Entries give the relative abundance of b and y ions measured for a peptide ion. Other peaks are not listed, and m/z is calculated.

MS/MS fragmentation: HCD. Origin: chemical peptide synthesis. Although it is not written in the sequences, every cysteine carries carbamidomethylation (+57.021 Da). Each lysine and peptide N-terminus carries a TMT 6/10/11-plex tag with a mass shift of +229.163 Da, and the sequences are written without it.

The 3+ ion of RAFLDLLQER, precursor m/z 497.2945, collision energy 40
{"mz": 175.119, "i": 34} (y1)
{"mz": 193.639, "i": 11} (b1²⁺)
{"mz": 229.158, "i": 4} (b2²⁺)
{"mz": 302.692, "i": 6} (b3²⁺)
{"mz": 304.162, "i": 6} (y2)
{"mz": 359.234, "i": 4} (b4²⁺)
{"mz": 386.271, "i": 2} (b1)
{"mz": 416.748, "i": 100} (b5²⁺)
{"mz": 432.220, "i": 19} (y3)
{"mz": 457.308, "i": 1} (b2)
{"mz": 473.290, "i": 22} (b6²⁺)
{"mz": 529.832, "i": 9} (b7²⁺)
{"mz": 545.304, "i": 26} (y4)
{"mz": 593.861, "i": 4} (b8²⁺)
{"mz": 604.377, "i": 4} (b3)
{"mz": 658.388, "i": 35} (y5)
{"mz": 717.461, "i": 2} (b4)
{"mz": 773.415, "i": 19} (y6)
{"mz": 832.488, "i": 19} (b5)
{"mz": 886.499, "i": 5} (y7)
{"mz": 945.572, "i": 7} (b6)
{"mz": 1033.568, "i": 3} (y8)
{"mz": 1058.656, "i": 3} (b7)
{"mz": 1104.605, "i": 3} (y9)

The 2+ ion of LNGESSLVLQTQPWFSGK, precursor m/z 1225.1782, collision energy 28
{"mz": 343.254, "i": 13} (b1)
{"mz": 376.276, "i": 22} (y1)
{"mz": 433.297, "i": 25} (y2)
{"mz": 457.297, "i": 9} (b2)
{"mz": 520.329, "i": 36} (y3)
{"mz": 643.361, "i": 24} (b4)
{"mz": 667.398, "i": 25} (y4)
{"mz": 730.393, "i": 15} (b5)
{"mz": 817.425, "i": 13} (b6)
{"mz": 930.509, "i": 40} (b7)
{"mz": 950.530, "i": 100} (y6)
{"mz": 1029.578, "i": 58} (b8)
{"mz": 1078.588, "i": 15} (y7)
{"mz": 1142.662, "i": 31} (b9)
{"mz": 1179.636, "i": 21} (y8)
{"mz": 1307.695, "i": 21} (y9)
{"mz": 1371.768, "i": 12} (b11)
{"mz": 1420.779, "i": 19} (y10)
{"mz": 1499.827, "i": 20} (b12)
{"mz": 1519.847, "i": 7} (y11)

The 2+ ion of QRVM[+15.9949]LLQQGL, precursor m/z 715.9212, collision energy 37
{"mz": 132.102, "i": 54} (y1)
{"mz": 189.123, "i": 57} (y2)
{"mz": 317.182, "i": 43} (y3)
{"mz": 358.229, "i": 27} (b1)
{"mz": 437.263, "i": 24} (b5²⁺)
{"mz": 445.241, "i": 11} (y4)
{"mz": 493.805, "i": 51} (b6²⁺)
{"mz": 514.330, "i": 30} (b2)
{"mz": 557.834, "i": 100} (b7²⁺)
{"mz": 558.325, "i": 46} (y5)
{"mz": 621.863, "i": 59} (b8²⁺)
{"mz": 650.374, "i": 32} (b9²⁺)
{"mz": 671.409, "i": 3} (y6)
{"mz": 760.434, "i": 8} (b4)
{"mz": 873.518, "i": 11} (b5)
{"mz": 986.602, "i": 24} (b6)
{"mz": 1114.660, "i": 24} (b7)

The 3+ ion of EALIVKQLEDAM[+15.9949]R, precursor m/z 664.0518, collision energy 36
{"mz": 175.119, "i": 28} (y1)
{"mz": 359.213, "i": 17} (b1)
{"mz": 393.191, "i": 20} (y3)
{"mz": 430.250, "i": 13} (b2)
{"mz": 508.218, "i": 3} (y4)
{"mz": 543.334, "i": 22} (b3)
{"mz": 556.876, "i": 23} (b6²⁺)
{"mz": 618.334, "i": 1} (y8²⁺)
{"mz": 620.905, "i": 25} (b7²⁺)
{"mz": 656.418, "i": 22} (b4)
{"mz": 667.869, "i": 3} (y9²⁺)
{"mz": 677.447, "i": 16} (b8²⁺)
{"mz": 741.968, "i": 22} (b9²⁺)
{"mz": 750.345, "i": 1} (y6)
{"mz": 755.486, "i": 12} (b5)
{"mz": 780.953, "i": 1} (y11²⁺)
{"mz": 799.482, "i": 100} (b10²⁺)
{"mz": 816.471, "i": 4} (y12²⁺)
{"mz": 835.000, "i": 20} (b11²⁺)
{"mz": 908.518, "i": 6} (b12²⁺)

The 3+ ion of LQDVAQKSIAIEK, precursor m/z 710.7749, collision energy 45
{"mz": 343.254, "i": 33} (b1)
{"mz": 376.276, "i": 52} (y1)
{"mz": 471.313, "i": 18} (b2)
{"mz": 505.318, "i": 29} (y2)
{"mz": 586.340, "i": 100} (b3)
{"mz": 618.402, "i": 15} (y3)
{"mz": 621.385, "i": 15} (b7²⁺)
{"mz": 664.901, "i": 19} (b8²⁺)
{"mz": 685.408, "i": 23} (b4)
{"mz": 689.440, "i": 29} (y4)
{"mz": 721.443, "i": 9} (b9²⁺)
{"mz": 723.458, "i": 4} (y9²⁺)
{"mz": 756.445, "i": 23} (b5)
{"mz": 756.961, "i": 7} (b10²⁺)
{"mz": 772.992, "i": 4} (y10²⁺)
{"mz": 802.524, "i": 11} (y5)
{"mz": 830.506, "i": 3} (y11²⁺)
{"mz": 884.504, "i": 16} (b6)
{"mz": 889.556, "i": 18} (y6)
{"mz": 1241.762, "i": 4} (b7)

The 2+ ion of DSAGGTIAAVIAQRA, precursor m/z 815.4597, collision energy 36
{"mz": 246.156, "i": 10} (y2)
{"mz": 345.197, "i": 100} (b1)
{"mz": 374.215, "i": 12} (y3)
{"mz": 432.229, "i": 48} (b2)
{"mz": 445.252, "i": 22} (y4)
{"mz": 503.266, "i": 34} (b3)
{"mz": 558.336, "i": 17} (y5)
{"mz": 560.288, "i": 18} (b4)
{"mz": 617.309, "i": 14} (b5)
{"mz": 657.404, "i": 9} (y6)
{"mz": 718.357, "i": 42} (b6)
{"mz": 728.441, "i": 16} (y7)
{"mz": 770.936, "i": 25} (b14²⁺)
{"mz": 799.478, "i": 24} (y8)
{"mz": 831.441, "i": 27} (b7)
{"mz": 902.478, "i": 28} (b8)
{"mz": 912.562, "i": 10} (y9)
{"mz": 973.515, "i": 45} (b9)
{"mz": 1013.610, "i": 6} (y10)
{"mz": 1070.632, "i": 9} (y11)
{"mz": 1072.584, "i": 31} (b10)
{"mz": 1127.653, "i": 26} (y12)
{"mz": 1185.668, "i": 10} (b11)
{"mz": 1198.690, "i": 14} (y13)
{"mz": 1256.705, "i": 5} (b12)
{"mz": 1285.722, "i": 44} (y14)